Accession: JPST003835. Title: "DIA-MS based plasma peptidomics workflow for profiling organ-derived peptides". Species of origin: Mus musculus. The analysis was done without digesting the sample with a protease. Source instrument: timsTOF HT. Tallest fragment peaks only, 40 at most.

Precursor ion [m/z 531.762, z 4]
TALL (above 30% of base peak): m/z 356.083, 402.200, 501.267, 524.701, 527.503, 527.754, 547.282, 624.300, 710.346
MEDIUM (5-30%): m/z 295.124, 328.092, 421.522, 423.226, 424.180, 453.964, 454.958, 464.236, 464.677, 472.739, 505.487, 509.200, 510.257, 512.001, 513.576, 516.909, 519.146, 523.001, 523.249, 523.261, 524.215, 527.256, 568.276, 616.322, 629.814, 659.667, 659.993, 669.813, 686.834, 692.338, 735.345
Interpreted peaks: y2 295.124, y3 423.226, y4 510.257, y5 624.300, b4 402.200, b5 501.267, b9 2+ 472.739, b12 2+ 629.814, b13 2+ 686.834, b18 3+ 659.667, y6-NH3 735.345, prec-H2O 4+ 527.256, prec-NH3 4+ 527.503, prec-NH3 4+ iso1 527.754
Top hit: SGKEVKGEEKGENQNSKFE, probability 0.99
Modifications: none; Formula: C88H142N26O35; Theoretical neutral mass: 2123.0131 Da; Matched intensity: 36%; Source protein: Secretogranin-1 (Chgb, P16014); Protein's organism: Mus musculus; Measured neutral mass: 2123.019 Da; Order not shown by the fragments: S1-E4, K6-E9, K10-E12